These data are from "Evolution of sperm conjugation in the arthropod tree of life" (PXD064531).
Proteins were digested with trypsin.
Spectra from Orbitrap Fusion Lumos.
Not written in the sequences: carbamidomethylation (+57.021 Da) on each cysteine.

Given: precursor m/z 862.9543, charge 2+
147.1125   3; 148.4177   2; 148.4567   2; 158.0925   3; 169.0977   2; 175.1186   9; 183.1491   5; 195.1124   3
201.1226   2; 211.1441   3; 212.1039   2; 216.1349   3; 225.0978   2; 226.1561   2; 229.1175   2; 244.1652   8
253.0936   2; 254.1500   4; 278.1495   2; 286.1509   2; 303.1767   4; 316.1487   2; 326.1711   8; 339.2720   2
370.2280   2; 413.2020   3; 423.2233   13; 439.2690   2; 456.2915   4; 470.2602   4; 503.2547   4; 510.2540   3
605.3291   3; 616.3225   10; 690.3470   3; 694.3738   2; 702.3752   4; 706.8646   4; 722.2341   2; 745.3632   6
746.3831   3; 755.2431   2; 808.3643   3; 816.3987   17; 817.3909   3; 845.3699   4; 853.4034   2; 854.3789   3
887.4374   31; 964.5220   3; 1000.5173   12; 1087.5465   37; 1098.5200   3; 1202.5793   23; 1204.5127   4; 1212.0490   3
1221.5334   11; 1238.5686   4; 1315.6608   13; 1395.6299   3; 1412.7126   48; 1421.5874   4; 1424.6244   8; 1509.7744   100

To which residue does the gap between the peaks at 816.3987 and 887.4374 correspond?
A gap of 71.0387 fits alanine (A), residue mass 71.0371.

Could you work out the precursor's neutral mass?
Multiplying (m/z − 1.00728) by 2 gives a neutral mass of 1723.894 Da.

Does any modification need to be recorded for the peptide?
No modifications to list.

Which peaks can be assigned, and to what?
  158.0925 y_1-NH3
  169.0977 internal PA
  175.1186 y_1
  183.1491 internal PL-CO
  195.1124 internal PP
  201.1226 internal SL
  211.1441 internal PL
  216.1349 b_2
  226.1561 internal KP
  229.1175 internal LD
  316.1487 internal LDS
  326.1711 internal PLD
  413.2020 internal PLDS
  423.2233 internal PPLD
  439.2690 y_4-NH3
  456.2915 y_4
  510.2540 internal PPLDS
  616.3225 y_5
  706.8646 y_13++
  745.3632 y_6
  746.3831 y_14-H2O++
  816.3987 y_7
  887.4374 y_8
  1000.5173 y_9
  1087.5465 y_10
  1202.5793 y_11
  1315.6608 y_12
  1412.7126 y_13
  1509.7744 y_14

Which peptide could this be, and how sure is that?
SKPPLDSLAAECPAIR
How sure: 0.99